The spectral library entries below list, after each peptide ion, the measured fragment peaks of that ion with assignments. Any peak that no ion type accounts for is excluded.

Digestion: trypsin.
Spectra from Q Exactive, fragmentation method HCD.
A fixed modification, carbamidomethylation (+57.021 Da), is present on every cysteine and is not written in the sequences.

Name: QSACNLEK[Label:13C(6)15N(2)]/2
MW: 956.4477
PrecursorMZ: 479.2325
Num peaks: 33
101.072 39 a1
102.056 35 Imm-E
131.082 12 internal-SA-28
133.043 45 Imm-C(cam)
137.117 93 y1-18
155.127 100 y1
159.077 11 internal-SA
188.104 10 a2
198.088 20 b2-18
199.072 16 b2-17
200.140 13 internal-NL-28
216.098 11 b2
228.135 15 internal-NL
232.076 14 internal-AC
266.160 56 y2-18
270.109 15 b3-17
275.082 27 internal-CN
284.169 37 y2
287.136 17 b3
346.117 16 internal-ACN
388.164 12 internal-CNL
397.254 19 y3
429.154 12 b4-18
470.227 74 p-18^2+
511.298 39 y4
543.199 54 b5-18
654.302 13 y5-17
656.289 22 b6-18
657.274 16 b6-17
671.329 42 y5
742.364 30 y6
785.324 15 b7-18
829.389 20 y7
Match probability: 0.99

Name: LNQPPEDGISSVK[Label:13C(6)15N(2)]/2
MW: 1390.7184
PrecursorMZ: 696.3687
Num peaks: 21
101.072 69 Imm-Q
102.055 5 Imm-E
137.117 17 y1-18
155.127 10 y1
200.139 7 a2
211.109 16 b2-17
226.119 6 internal-QP
227.102 5 internal-PE
228.135 59 b2
243.109 17 internal-NQ
339.165 19 b3-17
356.193 27 b3
428.260 6 y4
470.247 17 y9^2+
518.777 54 y10^2+
573.794 22 y11-18^2+
598.367 17 y6
609.286 6 internal-PPEDGI
713.389 8 y7
939.489 43 y9
1036.542 100 y10
Match probability: 0.99